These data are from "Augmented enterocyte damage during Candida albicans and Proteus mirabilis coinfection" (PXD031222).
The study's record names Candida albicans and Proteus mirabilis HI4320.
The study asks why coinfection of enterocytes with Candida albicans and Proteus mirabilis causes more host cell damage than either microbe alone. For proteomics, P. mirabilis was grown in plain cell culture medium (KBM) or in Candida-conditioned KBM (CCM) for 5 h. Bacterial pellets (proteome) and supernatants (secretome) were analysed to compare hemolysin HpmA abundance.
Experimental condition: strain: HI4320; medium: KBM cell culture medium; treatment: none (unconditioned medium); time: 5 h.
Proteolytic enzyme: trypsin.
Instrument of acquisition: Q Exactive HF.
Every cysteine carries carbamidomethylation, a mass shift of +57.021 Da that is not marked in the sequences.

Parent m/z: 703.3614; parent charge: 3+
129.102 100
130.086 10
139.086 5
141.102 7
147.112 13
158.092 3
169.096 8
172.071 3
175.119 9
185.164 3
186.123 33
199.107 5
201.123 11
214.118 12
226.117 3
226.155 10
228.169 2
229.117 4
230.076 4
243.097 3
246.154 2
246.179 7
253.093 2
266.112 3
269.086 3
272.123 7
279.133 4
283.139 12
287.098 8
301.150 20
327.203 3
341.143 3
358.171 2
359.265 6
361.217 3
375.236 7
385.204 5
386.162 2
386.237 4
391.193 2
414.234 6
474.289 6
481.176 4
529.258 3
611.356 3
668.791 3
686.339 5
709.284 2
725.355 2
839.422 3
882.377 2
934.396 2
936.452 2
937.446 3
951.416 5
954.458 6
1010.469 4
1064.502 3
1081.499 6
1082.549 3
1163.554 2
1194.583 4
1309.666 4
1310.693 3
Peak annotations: y1-H2O 129.102 | y1-NH3 130.086 | y1 147.112 | b2-NH3 169.096 | b2 186.123 | b4-NH3 2+ 199.107 | int GVG 214.118 | y2-H2O 228.169 | y2 246.179 | b3-H2O 283.139 | int N[Deamidated]NG 287.098 | b3 301.150 | int VGGL 327.203 | int KDN 358.171 | y3 359.265 | int N[Deamidated]NGV 386.162 | a4 386.237 | b8-H2O 2+ 391.193 | b4 414.234 | y4 474.289 | int DNNH 481.176 | b5 529.258 | y5 611.356 | y7 839.422 | y8-H2O 936.452 | y8-NH3 937.446 | y8 954.458 | y9 1082.549 | y12 1309.666
Shortlist:
1) GKDLN[Deamidated]NGVGGLKDNNHDLVK, toss-up
2) GKDLNN[Deamidated]GVGGLKDNNHDLVK, long shot